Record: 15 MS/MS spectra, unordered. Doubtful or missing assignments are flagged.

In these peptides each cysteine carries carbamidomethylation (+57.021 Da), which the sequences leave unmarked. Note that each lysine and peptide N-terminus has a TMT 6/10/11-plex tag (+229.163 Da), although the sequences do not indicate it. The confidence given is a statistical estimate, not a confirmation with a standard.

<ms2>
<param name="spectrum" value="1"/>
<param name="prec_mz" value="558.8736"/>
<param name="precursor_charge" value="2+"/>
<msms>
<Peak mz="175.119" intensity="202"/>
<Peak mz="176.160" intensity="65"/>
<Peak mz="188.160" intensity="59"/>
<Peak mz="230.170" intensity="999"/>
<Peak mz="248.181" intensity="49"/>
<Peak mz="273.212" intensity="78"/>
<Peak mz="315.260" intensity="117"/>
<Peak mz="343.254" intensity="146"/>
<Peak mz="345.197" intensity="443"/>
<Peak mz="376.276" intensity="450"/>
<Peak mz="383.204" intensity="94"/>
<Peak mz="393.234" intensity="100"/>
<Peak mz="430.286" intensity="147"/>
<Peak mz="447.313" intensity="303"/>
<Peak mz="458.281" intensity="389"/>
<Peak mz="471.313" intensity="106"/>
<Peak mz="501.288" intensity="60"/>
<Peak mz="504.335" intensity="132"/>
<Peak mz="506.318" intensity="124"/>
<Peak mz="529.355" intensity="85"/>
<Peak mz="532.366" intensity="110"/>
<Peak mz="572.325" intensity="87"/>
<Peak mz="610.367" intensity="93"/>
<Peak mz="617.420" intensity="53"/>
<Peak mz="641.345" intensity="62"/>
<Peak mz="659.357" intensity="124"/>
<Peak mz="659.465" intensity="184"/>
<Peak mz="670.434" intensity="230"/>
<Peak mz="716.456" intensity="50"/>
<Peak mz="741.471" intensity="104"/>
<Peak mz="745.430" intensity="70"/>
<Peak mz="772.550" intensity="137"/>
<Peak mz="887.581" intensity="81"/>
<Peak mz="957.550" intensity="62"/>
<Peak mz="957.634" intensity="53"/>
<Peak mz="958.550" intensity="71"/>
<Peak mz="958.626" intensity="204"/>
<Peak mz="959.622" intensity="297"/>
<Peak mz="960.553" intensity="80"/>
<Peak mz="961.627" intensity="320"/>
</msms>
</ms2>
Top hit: no reliable match

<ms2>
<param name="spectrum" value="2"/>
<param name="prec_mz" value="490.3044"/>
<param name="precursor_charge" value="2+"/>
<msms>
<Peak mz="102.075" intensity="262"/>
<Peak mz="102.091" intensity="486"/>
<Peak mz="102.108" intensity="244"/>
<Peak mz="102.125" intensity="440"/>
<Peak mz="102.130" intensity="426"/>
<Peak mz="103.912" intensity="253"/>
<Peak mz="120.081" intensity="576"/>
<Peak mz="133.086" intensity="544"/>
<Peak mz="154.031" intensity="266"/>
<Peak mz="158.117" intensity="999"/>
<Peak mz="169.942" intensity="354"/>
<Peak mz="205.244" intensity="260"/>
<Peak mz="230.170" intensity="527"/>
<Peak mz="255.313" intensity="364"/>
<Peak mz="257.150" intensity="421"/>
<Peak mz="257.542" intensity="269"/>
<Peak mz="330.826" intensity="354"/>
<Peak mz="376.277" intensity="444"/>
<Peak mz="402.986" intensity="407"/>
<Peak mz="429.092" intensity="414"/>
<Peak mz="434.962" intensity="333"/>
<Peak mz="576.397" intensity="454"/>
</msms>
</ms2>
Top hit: not identified

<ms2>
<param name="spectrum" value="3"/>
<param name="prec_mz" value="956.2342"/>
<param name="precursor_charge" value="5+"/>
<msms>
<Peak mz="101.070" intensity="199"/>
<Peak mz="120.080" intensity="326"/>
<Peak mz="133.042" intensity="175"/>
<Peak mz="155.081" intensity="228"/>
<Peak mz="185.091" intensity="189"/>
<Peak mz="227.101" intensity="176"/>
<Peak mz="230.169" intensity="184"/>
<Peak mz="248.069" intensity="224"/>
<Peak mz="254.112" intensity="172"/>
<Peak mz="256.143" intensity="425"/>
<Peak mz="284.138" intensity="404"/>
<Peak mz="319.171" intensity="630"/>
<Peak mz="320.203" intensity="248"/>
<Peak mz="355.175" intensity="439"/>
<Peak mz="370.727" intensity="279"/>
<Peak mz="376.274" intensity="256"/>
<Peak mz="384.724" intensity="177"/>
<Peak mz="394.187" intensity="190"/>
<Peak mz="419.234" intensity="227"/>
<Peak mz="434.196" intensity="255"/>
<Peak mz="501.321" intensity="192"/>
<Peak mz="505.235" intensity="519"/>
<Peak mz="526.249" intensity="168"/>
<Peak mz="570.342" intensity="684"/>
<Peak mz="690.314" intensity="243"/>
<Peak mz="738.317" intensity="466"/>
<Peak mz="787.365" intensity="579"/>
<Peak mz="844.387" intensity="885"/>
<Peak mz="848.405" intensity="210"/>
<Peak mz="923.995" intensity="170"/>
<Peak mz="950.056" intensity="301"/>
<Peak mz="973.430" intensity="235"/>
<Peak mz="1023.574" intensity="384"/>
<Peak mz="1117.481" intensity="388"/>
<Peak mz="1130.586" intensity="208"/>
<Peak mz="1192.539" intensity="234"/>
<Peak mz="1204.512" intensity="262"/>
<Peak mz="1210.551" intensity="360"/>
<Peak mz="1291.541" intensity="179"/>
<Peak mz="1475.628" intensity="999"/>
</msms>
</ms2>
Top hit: no peptide assigned

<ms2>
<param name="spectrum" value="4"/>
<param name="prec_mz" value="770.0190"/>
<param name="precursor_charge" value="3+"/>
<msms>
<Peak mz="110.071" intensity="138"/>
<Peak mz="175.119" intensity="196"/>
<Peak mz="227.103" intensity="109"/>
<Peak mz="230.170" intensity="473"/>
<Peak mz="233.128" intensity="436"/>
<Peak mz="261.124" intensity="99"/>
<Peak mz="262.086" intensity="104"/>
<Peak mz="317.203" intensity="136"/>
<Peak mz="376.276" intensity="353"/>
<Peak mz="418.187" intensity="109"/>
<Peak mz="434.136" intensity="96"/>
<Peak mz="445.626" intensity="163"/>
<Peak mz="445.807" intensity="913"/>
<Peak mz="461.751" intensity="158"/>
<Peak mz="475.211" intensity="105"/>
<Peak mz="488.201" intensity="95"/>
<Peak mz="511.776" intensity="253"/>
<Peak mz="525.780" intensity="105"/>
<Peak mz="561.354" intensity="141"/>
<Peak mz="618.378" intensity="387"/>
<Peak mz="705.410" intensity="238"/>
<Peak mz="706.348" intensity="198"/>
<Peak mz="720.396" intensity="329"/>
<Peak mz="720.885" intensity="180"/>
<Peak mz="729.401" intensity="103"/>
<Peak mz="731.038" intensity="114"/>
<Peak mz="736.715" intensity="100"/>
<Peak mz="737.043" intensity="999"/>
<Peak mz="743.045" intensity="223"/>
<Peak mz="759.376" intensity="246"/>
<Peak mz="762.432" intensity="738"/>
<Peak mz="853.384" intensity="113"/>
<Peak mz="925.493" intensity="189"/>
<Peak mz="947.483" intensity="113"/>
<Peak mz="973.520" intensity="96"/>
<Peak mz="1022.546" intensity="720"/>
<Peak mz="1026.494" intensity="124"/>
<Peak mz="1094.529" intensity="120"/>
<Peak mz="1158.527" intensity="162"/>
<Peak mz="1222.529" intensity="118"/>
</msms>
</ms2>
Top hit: no peptide assigned

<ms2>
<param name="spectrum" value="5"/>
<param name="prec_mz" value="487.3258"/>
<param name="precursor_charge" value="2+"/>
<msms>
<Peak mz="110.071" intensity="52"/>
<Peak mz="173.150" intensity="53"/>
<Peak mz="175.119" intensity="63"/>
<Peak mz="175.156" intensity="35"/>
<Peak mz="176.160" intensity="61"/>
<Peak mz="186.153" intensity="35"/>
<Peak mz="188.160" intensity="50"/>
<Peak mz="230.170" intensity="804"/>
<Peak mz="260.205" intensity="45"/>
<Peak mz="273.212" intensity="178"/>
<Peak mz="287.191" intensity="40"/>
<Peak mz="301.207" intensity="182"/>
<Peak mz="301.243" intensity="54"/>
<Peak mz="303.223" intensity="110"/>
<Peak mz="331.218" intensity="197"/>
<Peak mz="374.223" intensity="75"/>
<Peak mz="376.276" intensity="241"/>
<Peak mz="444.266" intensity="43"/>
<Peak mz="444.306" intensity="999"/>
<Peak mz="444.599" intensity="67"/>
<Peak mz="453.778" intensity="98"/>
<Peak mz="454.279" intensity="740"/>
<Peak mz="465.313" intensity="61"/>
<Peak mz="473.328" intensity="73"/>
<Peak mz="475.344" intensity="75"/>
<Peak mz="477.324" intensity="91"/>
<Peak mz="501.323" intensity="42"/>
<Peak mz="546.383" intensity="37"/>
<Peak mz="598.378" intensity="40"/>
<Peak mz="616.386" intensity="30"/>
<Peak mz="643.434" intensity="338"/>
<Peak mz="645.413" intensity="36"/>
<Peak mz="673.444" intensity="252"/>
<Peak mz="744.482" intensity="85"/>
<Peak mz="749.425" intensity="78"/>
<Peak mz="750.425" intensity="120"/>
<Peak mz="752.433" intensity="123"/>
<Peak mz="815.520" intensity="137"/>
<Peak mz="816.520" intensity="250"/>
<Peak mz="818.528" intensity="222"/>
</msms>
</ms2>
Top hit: none found

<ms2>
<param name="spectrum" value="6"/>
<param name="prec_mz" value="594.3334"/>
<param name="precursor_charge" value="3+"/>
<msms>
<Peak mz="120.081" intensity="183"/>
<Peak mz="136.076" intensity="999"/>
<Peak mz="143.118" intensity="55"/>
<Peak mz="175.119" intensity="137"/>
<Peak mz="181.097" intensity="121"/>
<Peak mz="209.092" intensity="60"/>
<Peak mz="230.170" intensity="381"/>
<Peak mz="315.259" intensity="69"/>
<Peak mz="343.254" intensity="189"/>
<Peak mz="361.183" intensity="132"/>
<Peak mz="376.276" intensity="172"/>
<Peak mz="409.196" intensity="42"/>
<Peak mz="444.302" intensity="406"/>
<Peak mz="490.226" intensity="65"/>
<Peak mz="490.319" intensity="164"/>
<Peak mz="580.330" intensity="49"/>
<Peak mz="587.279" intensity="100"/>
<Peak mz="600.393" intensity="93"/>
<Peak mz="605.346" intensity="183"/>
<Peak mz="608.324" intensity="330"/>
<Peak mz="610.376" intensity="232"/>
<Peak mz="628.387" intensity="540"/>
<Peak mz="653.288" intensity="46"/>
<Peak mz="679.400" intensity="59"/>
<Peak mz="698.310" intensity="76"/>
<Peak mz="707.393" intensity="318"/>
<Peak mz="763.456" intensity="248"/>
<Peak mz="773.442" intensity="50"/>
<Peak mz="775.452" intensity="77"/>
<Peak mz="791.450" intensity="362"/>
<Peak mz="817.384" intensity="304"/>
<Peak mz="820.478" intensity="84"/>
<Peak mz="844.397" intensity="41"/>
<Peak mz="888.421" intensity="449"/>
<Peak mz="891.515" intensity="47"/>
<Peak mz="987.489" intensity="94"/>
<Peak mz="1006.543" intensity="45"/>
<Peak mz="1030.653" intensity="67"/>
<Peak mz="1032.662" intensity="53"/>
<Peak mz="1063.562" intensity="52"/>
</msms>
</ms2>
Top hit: none found

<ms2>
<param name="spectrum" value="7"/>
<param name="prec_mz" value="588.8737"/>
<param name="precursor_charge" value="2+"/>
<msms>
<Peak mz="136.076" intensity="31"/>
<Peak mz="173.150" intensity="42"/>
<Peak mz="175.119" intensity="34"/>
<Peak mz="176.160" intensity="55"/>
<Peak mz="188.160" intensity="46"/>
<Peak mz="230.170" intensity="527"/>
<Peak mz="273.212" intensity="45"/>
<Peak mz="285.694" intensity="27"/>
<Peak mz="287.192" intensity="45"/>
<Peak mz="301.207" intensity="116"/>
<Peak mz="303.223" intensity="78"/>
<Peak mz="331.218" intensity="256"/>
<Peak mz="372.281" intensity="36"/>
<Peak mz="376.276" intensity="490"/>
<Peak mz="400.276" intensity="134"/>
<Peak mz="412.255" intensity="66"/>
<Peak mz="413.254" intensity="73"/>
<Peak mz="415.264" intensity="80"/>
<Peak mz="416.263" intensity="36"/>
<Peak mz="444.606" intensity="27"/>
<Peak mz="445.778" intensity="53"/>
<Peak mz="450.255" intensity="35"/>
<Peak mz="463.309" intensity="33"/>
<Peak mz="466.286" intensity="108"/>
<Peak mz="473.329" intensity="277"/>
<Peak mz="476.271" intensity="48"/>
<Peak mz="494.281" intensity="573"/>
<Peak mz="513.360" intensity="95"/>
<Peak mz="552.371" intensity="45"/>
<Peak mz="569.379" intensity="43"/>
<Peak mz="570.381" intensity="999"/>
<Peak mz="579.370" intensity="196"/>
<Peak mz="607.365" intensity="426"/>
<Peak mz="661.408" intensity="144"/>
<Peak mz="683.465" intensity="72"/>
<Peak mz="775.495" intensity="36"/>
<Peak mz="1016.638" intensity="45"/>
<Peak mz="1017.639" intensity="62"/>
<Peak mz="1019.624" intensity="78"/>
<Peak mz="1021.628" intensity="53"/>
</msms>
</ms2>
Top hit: unidentified

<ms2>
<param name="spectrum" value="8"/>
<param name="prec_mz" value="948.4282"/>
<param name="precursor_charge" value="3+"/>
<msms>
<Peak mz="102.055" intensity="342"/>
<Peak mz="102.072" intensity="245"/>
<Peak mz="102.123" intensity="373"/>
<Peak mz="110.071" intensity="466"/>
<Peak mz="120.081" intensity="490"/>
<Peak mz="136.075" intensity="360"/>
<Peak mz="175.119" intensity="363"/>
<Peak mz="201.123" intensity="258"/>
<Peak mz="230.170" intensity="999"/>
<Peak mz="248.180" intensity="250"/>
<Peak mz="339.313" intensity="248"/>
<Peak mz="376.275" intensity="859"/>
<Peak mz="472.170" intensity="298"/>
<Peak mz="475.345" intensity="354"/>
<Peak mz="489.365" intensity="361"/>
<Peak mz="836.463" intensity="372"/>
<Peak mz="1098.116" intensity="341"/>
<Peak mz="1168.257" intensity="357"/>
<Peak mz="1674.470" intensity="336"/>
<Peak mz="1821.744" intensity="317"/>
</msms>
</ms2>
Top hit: no peptide assigned

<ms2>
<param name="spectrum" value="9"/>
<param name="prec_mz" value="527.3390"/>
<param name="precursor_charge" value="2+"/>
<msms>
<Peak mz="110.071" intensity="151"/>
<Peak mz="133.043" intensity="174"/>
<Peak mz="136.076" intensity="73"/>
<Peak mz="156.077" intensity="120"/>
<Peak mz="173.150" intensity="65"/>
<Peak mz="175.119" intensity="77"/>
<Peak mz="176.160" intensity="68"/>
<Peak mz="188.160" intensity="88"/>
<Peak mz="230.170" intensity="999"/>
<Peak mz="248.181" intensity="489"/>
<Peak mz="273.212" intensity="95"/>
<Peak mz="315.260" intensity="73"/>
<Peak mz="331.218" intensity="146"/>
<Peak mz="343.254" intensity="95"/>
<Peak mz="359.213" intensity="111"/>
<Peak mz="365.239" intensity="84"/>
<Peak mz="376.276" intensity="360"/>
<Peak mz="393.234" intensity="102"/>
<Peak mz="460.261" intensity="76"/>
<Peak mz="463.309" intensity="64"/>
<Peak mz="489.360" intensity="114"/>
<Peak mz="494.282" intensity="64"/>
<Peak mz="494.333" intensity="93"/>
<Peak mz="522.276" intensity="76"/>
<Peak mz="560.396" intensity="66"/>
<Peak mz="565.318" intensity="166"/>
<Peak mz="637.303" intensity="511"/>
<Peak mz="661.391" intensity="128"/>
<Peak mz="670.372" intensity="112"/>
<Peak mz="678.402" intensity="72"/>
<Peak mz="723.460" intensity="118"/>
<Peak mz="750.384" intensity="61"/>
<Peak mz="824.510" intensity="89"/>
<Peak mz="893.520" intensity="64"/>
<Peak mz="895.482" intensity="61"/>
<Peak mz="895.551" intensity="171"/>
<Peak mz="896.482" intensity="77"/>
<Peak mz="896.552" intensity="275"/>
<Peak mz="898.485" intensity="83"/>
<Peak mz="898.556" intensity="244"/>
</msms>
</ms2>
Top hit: no reliable match

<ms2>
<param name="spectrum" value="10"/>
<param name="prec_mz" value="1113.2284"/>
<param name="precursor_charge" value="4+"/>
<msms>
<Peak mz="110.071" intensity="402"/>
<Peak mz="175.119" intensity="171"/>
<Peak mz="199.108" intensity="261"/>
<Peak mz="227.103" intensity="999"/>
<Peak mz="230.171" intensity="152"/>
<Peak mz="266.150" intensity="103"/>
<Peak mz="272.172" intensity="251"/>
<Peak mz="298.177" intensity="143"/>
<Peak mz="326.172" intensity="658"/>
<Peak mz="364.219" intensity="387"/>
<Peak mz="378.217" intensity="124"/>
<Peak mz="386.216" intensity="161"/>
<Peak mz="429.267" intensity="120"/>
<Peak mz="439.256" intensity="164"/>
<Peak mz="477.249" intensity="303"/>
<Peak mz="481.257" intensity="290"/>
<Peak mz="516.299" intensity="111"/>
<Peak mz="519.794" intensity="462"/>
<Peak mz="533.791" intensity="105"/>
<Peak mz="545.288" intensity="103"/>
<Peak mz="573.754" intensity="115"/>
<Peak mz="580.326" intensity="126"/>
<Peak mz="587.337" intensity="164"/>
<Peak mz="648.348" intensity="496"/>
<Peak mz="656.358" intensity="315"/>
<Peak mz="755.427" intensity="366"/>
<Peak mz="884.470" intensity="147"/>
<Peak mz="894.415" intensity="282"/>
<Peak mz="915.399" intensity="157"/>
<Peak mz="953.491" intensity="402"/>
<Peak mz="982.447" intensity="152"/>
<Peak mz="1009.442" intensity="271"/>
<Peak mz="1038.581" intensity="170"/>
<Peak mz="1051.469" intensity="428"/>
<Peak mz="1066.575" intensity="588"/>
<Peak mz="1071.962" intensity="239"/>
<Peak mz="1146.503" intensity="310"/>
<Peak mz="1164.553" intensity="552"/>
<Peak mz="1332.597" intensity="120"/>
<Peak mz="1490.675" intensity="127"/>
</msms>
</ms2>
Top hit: none found

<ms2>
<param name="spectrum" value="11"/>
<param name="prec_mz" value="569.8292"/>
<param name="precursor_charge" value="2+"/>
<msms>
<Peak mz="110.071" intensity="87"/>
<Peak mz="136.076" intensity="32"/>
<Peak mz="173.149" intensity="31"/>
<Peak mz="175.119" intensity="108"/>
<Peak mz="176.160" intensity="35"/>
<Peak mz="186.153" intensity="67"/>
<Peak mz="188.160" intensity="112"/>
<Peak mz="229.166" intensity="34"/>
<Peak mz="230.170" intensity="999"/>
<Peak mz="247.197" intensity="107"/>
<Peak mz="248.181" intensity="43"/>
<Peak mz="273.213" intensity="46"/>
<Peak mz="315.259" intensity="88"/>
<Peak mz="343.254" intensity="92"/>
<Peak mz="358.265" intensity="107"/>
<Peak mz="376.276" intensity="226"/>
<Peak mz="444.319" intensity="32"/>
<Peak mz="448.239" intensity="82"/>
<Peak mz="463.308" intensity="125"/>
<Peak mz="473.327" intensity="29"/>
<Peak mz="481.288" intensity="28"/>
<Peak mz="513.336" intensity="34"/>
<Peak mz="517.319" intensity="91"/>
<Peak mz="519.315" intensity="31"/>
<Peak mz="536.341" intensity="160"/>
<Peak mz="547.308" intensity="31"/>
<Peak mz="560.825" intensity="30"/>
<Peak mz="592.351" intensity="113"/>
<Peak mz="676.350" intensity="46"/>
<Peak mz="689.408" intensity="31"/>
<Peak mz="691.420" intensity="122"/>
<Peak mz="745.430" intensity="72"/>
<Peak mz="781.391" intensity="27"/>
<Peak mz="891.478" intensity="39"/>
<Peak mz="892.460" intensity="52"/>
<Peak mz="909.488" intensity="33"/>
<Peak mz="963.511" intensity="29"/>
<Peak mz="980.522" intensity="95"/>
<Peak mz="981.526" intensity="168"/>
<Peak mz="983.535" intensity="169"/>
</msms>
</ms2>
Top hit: no reliable match

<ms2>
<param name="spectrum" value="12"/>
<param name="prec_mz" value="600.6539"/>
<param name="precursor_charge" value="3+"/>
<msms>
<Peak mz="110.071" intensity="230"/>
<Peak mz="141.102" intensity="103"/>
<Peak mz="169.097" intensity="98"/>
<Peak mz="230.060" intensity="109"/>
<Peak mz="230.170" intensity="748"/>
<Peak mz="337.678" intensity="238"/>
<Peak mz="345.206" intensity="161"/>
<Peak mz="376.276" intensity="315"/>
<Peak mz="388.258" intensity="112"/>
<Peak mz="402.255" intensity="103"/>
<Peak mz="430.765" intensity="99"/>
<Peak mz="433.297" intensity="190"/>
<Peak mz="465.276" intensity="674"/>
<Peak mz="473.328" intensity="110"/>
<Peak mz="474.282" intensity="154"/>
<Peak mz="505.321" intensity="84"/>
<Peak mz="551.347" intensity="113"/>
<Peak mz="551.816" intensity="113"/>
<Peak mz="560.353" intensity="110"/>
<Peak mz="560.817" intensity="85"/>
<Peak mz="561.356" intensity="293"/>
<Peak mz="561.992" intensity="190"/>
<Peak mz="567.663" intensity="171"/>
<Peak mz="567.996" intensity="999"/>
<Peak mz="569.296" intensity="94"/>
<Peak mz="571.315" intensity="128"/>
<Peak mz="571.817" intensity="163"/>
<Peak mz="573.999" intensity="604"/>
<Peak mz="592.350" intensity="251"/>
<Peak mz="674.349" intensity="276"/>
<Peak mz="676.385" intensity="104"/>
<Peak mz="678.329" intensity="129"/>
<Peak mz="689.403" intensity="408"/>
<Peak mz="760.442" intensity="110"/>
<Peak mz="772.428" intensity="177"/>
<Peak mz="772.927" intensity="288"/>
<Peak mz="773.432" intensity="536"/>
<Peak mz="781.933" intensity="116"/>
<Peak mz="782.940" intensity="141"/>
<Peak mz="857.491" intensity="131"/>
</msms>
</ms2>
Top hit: KNENS(+79.97)ESPK (low)
Fragment ions:
whole tag 230.170
y_4++ 345.206
y_1+ 376.276
y_2+ 473.328
prec-H3PO4+++ 567.996
b_6-H3PO4++ 571.817
y_4+ 689.403

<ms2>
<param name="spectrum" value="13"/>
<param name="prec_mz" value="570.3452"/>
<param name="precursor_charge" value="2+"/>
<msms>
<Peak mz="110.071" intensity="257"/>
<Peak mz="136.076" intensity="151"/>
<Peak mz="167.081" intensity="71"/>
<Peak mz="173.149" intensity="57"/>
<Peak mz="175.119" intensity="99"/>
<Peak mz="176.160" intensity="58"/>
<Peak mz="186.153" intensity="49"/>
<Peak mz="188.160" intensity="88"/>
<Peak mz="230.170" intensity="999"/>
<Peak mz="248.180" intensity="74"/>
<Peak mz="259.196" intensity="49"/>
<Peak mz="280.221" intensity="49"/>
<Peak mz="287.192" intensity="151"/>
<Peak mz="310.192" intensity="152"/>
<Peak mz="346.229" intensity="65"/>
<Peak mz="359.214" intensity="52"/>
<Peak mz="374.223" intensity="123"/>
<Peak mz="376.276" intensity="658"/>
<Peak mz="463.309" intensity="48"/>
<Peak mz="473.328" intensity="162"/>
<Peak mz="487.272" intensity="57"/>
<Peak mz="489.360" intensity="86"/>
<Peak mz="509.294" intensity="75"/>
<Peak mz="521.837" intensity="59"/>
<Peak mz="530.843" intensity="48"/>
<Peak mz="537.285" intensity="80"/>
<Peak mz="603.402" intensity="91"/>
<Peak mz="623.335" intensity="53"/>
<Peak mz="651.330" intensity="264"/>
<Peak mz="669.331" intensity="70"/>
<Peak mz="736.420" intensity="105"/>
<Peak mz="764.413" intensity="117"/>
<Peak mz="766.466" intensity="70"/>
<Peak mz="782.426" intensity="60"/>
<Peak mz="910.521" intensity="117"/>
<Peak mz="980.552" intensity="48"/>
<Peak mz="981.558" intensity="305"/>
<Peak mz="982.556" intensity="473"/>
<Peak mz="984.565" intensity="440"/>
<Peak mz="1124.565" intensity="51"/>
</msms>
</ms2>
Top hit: no confident match

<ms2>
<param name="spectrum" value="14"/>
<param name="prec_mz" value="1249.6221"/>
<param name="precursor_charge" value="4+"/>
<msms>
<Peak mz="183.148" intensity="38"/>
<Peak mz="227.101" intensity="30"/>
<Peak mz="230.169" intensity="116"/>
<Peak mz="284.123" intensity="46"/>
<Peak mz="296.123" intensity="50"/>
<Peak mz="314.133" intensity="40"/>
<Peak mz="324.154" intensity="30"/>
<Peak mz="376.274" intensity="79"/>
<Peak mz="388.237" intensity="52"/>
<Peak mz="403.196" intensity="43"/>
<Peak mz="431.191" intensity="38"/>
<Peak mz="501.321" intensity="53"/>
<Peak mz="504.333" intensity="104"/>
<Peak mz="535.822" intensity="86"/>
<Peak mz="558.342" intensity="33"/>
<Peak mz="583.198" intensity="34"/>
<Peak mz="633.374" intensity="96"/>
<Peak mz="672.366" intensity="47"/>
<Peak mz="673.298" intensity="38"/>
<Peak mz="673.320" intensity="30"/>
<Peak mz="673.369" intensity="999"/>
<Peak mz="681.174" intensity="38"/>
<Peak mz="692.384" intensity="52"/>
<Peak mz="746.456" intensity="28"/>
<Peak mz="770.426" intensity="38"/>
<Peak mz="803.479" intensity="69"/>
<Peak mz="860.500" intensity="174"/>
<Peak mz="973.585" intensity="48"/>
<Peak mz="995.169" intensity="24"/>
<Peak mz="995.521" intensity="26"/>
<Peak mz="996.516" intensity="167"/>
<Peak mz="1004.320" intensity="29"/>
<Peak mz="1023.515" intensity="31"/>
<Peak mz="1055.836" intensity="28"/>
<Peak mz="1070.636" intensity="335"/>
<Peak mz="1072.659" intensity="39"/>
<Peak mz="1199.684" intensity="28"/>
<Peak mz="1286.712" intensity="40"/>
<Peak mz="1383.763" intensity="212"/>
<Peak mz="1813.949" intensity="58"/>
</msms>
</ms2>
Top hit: no reliable match

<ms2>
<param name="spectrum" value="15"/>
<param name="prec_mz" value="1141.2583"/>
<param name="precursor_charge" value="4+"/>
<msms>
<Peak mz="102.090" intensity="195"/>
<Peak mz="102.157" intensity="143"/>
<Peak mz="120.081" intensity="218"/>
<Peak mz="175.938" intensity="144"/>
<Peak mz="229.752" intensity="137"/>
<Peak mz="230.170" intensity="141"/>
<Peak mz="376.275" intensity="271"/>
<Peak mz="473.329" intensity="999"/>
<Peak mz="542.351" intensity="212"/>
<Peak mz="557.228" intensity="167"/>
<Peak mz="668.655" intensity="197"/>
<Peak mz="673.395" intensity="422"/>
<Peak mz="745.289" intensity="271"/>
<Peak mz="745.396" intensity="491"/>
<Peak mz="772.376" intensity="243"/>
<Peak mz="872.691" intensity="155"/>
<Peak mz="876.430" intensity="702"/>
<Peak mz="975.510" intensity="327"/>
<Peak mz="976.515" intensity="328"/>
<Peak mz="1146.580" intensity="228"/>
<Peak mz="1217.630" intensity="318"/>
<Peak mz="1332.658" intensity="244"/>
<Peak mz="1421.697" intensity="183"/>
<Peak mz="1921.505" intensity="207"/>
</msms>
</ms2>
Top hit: unknown

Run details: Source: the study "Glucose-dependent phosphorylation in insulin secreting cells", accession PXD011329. The sample derives from Rattus norvegicus. The protease here was trypsin. The instrument used was LTQ Orbitrap Elite.